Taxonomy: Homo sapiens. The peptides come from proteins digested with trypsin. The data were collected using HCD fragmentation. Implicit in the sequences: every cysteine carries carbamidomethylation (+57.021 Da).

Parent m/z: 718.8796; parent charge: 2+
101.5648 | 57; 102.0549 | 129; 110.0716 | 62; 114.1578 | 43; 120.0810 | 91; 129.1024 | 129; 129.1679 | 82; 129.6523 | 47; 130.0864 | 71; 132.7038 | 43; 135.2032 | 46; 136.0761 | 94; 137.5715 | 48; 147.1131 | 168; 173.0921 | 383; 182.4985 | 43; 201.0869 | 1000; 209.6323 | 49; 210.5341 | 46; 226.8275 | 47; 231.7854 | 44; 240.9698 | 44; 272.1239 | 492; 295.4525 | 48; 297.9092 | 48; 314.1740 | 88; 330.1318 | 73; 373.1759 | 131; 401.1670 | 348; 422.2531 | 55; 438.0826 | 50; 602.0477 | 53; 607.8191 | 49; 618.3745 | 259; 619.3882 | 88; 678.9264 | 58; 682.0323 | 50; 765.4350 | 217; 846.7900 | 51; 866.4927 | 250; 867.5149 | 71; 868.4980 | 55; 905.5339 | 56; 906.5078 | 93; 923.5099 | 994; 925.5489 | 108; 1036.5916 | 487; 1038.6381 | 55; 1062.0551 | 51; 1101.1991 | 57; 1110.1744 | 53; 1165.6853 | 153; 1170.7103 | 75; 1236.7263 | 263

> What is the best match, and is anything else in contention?
  AEAELGTFPRAFK (prob. 0.99)

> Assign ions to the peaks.
y1 147.1131, y5 618.3745, y6 765.4350, y7 866.4927, y8 923.5099, y9 1036.5916, b2 201.0869, b3 272.1239, b4 401.1670, y1-H2O 129.1024, y1-NH3 130.0864, a2 173.0921, internal EAE 330.1318, immonium E 102.0549, immonium F 120.0810

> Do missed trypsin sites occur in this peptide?
Cleavage did not occur after R10; the total is 1.